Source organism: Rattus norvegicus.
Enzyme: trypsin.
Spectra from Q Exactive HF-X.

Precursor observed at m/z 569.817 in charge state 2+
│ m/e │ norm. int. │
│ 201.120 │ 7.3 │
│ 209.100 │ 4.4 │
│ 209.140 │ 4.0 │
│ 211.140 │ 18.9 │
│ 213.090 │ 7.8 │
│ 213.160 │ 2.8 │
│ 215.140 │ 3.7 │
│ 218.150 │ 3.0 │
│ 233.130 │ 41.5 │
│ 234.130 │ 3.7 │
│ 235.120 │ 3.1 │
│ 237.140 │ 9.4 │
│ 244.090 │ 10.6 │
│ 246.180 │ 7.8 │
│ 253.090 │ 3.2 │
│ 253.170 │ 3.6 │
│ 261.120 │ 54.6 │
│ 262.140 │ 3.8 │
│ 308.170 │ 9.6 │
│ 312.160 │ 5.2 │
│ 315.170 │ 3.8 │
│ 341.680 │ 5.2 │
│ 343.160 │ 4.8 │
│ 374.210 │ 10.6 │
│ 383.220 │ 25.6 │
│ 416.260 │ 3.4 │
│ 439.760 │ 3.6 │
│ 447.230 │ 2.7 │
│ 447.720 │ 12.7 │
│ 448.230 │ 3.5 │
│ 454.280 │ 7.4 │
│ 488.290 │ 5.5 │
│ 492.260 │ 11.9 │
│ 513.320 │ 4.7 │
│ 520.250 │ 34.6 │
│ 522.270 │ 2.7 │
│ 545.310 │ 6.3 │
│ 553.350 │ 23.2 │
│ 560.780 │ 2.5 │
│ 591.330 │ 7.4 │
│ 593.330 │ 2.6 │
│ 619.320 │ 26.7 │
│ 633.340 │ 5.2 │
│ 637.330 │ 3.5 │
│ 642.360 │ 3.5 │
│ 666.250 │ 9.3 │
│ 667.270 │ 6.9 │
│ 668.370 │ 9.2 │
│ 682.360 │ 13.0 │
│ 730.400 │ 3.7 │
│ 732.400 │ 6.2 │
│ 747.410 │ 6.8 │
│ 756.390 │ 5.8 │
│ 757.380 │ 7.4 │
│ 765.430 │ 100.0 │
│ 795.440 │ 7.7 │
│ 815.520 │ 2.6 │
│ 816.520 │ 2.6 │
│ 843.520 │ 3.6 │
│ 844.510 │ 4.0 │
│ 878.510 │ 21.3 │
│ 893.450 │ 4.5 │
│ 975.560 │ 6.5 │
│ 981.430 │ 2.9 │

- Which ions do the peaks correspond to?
  246.180 [y2 +VK]; 454.280 [y4 +AH]; 553.350 [y5 +V]; 668.370 [y6 +D]; 765.430 [y7 +P]; 383.220 [y7++]; 878.510 [y8 +L]; 439.760 [y8++]; 975.560 [y9 +P]; 488.290 [y9++]; 261.120 [b2 +YP]; 374.210 [b3 +L]; 756.390 [b7]; 893.450 [b8 +H]; 447.230 [b8++]; 747.410 [y7-H2O]; 233.130 [a2]; 308.170 [int. VAH]; 520.250 [int. PDVAH]; 593.330 [int. PLPDVA]; 619.320 [int. PDVAHV]

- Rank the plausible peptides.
  YPLPDVAHVK
Posterior probability: 0.99
Not ruled out: nothing close

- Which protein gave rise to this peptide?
  Cytochrome c oxidase subunit 4 isoform 1, mitochondrial (Cox4i1, P10888), residues 44 to 53.

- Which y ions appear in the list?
  y2, y4, y5, y6, y7, y8 and y9.